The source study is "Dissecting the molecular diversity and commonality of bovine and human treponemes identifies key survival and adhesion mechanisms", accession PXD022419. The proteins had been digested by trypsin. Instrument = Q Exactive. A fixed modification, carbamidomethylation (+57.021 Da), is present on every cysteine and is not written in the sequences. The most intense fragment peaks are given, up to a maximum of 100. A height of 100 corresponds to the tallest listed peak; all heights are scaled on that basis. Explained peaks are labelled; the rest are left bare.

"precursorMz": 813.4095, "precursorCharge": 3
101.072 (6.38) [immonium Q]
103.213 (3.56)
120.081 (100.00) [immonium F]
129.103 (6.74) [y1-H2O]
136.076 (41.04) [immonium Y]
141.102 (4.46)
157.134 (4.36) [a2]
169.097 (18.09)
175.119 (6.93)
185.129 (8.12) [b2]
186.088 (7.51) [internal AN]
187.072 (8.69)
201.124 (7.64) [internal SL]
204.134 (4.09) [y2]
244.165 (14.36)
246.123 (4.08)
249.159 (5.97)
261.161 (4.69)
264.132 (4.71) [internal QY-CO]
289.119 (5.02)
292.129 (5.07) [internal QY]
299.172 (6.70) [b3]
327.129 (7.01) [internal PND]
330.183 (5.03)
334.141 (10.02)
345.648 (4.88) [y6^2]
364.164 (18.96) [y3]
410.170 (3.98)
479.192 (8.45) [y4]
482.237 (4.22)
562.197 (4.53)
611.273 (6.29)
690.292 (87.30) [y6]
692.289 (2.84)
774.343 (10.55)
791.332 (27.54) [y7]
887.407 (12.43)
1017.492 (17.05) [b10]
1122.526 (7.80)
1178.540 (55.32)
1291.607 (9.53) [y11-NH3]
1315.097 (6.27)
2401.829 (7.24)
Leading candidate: IANAEFSLGNIQYLLTPNDCGK
Est. probability: 90%
PTMs: only the fixed ones | Formula: C107H168N28O35S | Calculated mass: 2437.1948 Da | Intensity explained: 64% | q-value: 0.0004 | Observed mass: 2437.207 Da